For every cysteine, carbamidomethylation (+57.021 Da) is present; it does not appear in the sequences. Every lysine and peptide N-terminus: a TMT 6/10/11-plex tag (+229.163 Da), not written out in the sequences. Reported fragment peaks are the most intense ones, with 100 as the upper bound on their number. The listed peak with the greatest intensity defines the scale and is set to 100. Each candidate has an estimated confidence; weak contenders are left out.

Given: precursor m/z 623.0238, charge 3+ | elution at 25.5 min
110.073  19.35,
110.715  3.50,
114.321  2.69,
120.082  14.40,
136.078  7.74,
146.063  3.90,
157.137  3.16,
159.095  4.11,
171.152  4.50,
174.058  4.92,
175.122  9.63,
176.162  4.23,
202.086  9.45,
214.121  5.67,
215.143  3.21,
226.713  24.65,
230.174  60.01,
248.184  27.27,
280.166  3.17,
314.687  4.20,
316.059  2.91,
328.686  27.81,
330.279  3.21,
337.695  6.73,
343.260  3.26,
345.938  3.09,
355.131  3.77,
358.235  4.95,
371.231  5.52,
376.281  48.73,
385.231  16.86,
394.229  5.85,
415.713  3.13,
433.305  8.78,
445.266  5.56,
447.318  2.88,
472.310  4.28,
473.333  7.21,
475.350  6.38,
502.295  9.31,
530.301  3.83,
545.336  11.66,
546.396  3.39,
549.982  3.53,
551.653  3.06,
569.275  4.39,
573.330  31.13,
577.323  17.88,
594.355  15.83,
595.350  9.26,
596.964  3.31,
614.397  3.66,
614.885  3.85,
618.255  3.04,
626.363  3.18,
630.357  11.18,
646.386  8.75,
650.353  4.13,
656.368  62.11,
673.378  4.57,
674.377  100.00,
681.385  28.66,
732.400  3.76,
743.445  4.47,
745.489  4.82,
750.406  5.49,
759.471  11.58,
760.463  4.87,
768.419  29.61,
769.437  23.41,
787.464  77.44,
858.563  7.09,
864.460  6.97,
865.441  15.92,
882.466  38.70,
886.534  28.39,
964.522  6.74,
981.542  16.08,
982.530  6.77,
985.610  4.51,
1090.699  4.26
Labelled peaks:
m/z 376.281: y1
m/z 594.355: y2
m/z 681.385: y3
m/z 768.419: y4
m/z 882.466: y5
m/z 981.542: y6
m/z 358.235: b2
m/z 445.266: b3
m/z 502.295: b4
m/z 573.330: b5
m/z 674.377: b6
m/z 787.464: b7
m/z 886.534: b8
m/z 985.610: b9
m/z 577.323: y2-NH3
m/z 750.406: y4-H2O
m/z 864.460: y5-H2O
m/z 865.441: y5-NH3
m/z 964.522: y6-NH3
m/z 656.368: b6-H2O
m/z 545.336: a5
m/z 646.386: a6
m/z 759.471: a7
m/z 202.086: int(NS)
m/z 214.121: int(VN)
m/z 215.143: int(TL)
m/z 159.095: immonium W
m/z 230.174: intact tag
m/z 595.350: y2 isotope
m/z 760.463: a7 isotope
m/z 982.530: y6 isotope
What it could be:
* GASGATLVVNSSW[Dioxidation]K	0.90
Cleavages seen: 12 of 13 | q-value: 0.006 | Neutral mass: 1866.050 Da | Order not shown by the fragments: G1-A2

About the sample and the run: Organism(s): Arabidopsis thaliana. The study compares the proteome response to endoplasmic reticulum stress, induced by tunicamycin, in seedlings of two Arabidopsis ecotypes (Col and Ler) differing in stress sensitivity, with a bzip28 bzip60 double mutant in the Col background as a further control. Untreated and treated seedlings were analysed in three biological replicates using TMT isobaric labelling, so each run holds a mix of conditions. Sample conditions: material: whole seedlings. The peptides result from digestion with trypsin. The peptide ions were fragmented by HCD; the mass spectrometer was Q Exactive.